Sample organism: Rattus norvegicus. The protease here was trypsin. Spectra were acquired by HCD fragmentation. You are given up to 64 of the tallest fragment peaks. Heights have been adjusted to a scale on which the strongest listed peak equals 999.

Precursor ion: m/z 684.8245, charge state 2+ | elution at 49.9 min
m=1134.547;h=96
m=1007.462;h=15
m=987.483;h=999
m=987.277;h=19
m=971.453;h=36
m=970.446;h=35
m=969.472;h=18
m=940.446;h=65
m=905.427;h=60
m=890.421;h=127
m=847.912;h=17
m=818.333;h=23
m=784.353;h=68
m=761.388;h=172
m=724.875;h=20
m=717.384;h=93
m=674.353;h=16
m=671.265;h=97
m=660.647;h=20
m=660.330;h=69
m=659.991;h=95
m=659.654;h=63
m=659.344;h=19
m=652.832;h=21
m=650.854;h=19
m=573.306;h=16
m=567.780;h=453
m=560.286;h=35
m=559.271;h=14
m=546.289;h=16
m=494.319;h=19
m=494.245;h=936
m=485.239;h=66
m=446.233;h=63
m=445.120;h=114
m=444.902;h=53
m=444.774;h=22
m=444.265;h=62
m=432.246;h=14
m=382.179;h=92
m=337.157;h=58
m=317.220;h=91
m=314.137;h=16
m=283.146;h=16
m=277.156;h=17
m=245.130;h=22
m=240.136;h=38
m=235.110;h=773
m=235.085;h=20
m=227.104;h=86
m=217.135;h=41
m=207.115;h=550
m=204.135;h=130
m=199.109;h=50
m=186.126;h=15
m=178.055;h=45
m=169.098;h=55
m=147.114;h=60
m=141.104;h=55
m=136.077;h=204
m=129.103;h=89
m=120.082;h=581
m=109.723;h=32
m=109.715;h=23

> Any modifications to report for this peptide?
No reportable modification.

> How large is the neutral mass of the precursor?
Taking the proton mass 1.00728 off the m/z and then multiplying by 2 gives 1367.634 Da.

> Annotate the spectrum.
y1 +K = 147.114, y2 +G = 204.135, y3 +I = 317.220, y4 +D = 432.246, y5 +N = 546.289, y6 +Q = 674.353, y7 +S = 761.388, y8 +E = 890.421, y9 +P = 987.483, y9(2+) = 494.245, y10 +F = 1134.547, y10(2+) = 567.780, b2 +AY = 235.110, b3 +F = 382.179, y1-H2O = 129.103, y2-H2O = 186.126, y9-H2O = 969.472, y9-NH3 = 970.446, y9-H2O(2+) = 485.239, y10-NH3(2+) = 559.271, a2 = 207.115, PE-CO internal = 199.109, FP-CO internal = 217.135, PE internal = 227.104, FP internal = 245.130, PES internal = 314.137, PESQND internal = 671.265, imm(F) = 120.082, imm(Y) = 136.077, y9-NH3 13C = 971.453

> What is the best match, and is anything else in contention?
AYFPESQNDIGK
Est. probability: 99%
Next best: -

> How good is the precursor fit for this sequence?
theoretical_mz=684.8251; error=-0.9 ppm.

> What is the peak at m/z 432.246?
That's y4 at m/z 432.246, in other words the last 4 residues (DIGK), charge 1+.

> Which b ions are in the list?
b2 and b3.